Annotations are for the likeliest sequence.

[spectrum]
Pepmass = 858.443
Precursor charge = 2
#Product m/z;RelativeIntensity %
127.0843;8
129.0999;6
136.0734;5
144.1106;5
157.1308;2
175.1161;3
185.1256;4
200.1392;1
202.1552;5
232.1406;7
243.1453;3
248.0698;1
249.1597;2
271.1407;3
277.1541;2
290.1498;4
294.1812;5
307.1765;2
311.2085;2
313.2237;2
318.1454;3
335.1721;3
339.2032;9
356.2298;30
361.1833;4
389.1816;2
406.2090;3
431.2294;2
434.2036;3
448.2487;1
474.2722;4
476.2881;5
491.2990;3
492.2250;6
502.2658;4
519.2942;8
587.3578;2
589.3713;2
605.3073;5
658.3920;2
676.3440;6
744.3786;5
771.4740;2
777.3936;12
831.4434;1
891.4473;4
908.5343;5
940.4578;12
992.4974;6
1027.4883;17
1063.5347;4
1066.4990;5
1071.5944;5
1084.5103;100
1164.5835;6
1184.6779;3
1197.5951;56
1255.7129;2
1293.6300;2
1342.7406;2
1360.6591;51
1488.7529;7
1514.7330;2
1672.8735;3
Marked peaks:
  232.1406 y2
  361.1833 y3
  492.2250 y4
  605.3073 y5
  676.3440 y6
  777.3936 y7
  940.4578 y8
  1027.4883 y9
  1084.5103 y10
  1197.5951 y11
  1360.6591 y12
  356.2298 b3
  519.2942 b4
  1066.4990 y10-H2O
  1514.7330 y13-NH3
  339.2032 b3-NH3
  502.2658 b4-NH3
  491.2990 a4
  243.1453 internal AK(carb)
  249.1597 internal YI-CO
  277.1541 internal YI
  307.1765 internal K(carb)Y-CO
  335.1721 internal K(carb)Y
  406.2090 internal AK(carb)Y
  136.0734 imm(Y)
Leading candidate: LAK(carb)YIGSYTALMEGR (90%)
Molecular formula: C76H122N20O23S | Matched intensity: 73% | Protein: Acetate kinase (ackA, A0ABD0BSG2) | Protein positions: 310-324 | Protein's organism: Enterobacter cloacae

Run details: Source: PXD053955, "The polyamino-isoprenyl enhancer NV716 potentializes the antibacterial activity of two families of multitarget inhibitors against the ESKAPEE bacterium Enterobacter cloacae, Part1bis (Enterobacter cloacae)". The sample was sourced from Enterobacter cloacae. Sample details: strain: ATCC 23355; material: cell lysate; extract: streptavidin enrichment of click-labelled proteins. Proteolysis: trypsin. Acquired on Q Exactive Plus. Where isotope peaks gave a fragment's charge, it was converted to its singly charged m/z.